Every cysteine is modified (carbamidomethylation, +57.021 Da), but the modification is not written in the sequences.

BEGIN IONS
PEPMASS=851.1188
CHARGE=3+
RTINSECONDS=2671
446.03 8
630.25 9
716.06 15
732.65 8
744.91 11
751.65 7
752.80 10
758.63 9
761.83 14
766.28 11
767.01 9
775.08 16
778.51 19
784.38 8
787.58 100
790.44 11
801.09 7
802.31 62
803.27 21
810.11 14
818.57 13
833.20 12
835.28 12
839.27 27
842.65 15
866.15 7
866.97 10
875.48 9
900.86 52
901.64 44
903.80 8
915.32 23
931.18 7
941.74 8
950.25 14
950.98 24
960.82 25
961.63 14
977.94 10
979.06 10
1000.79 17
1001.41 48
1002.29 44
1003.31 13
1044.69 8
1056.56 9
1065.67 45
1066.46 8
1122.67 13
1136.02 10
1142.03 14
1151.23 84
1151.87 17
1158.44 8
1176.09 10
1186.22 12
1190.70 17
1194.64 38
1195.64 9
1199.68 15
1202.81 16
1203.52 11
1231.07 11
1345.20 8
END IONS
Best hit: YSGNETVNIGTGKDLSIGDLASLVK (99%)
Elemental formula: C110H183N29O40
Monoisotopic mass: 2550.3177 Da
Precursor error: +6.6 ppm
Explained intensity: 51%
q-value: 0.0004
Protein match: GDP-L-fucose synthase (fcl, A0A2T5IQ35)
Protein positions: 229-253
Residues whose order the peaks leave open: T6-V7, N8-I9, T11-L15, L20-A21, S22-V24
Assignments:
446.03,y4
630.25,y6
758.63,y15^2
766.28,b15-H2O^2
775.08,b15^2
784.38,y8-H2O
787.58,y16^2
802.31,y8
803.27,y8 isotope
818.57,b16^2
866.15,b17-H2O^2
875.48,b17^2
900.86,y18^2
903.80,b18^2
915.32,y9
950.25,y19^2 or a9
1001.41,y20^2
1065.67,y21^2
1122.67,y22^2
1151.23,y23^2
1194.64,y24^2
1202.81,b24^2

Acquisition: Origin (species): Trichococcus patagoniensis. Digestion enzyme: trypsin. MS2 spectra: CID, acquired on LTQ Orbitrap. Fragment m/z values are accurate only to about 0.5.